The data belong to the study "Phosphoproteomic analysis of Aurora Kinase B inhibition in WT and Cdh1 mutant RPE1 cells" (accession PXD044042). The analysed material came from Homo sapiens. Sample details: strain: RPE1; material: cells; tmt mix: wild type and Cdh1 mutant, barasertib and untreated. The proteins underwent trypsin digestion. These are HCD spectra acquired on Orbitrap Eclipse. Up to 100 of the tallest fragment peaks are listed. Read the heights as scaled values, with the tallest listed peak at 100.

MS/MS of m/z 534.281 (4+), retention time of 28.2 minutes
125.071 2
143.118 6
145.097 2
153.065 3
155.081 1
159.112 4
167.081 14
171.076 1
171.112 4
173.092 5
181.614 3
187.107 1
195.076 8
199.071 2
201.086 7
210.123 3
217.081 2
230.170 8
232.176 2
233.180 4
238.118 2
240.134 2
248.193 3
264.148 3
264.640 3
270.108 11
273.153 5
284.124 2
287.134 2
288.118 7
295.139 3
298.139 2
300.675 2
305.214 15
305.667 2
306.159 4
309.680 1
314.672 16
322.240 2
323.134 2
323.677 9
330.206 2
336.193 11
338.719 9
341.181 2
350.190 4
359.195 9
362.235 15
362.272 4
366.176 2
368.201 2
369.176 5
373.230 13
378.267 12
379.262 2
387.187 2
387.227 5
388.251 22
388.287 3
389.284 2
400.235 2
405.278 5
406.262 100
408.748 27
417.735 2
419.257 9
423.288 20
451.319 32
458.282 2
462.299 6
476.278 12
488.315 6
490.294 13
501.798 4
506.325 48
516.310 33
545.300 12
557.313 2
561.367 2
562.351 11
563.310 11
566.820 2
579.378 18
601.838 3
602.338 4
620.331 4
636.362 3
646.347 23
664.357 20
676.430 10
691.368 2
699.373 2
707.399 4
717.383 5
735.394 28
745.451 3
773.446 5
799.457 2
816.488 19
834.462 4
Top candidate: [+304.2071]-NGSTAVAESVAS[+79.9663]PQK[+304.2071] (0.99)
Modified residues: a TMTpro tag on the N-terminus, phosphorylation on S12 and a TMTpro tag on K15
Chemical formula: C75[13C]14H151N20[15N]4O33P
Intensity explained: 39%
Source protein: TP53-binding protein 1 (TP53BP1, Q12888)
Taxon: Homo sapiens
Measured neutral mass: 2133.095 Da
Order taken from the database: A7-S12
Annotated peaks: 270.108 [int. AES-H2O] | 288.118 [int. AES] | 305.214 [tag ion] | 330.206 [y3-NH3^2] | 338.719 [y3^2] | 373.230 [y4-H3PO4^2] | 387.187 [int. VAES] | 408.748 [y5-H3PO4^2] | 419.257 [b1] | 451.319 [y1] | 458.282 [y6-H3PO4^2] | 476.278 [b2] | 501.798 [y7-H3PO4^2] | 545.300 [b3-H2O] | 561.367 [y2-H2O] | 562.351 [y2-NH3] | 563.310 [b3] | 579.378 [y2] | 601.838 [y9-H3PO4^2] | 602.338 [y9-H3PO4^2 13C] | 636.362 [a4] | 646.347 [b4-H2O] | 664.357 [b4] | 676.430 [y3] | 707.399 [a5] | 717.383 [b5-H2O] | 735.394 [b5] | 745.451 [y4-H3PO4] | 816.488 [y5-H3PO4] | 834.462 [b6]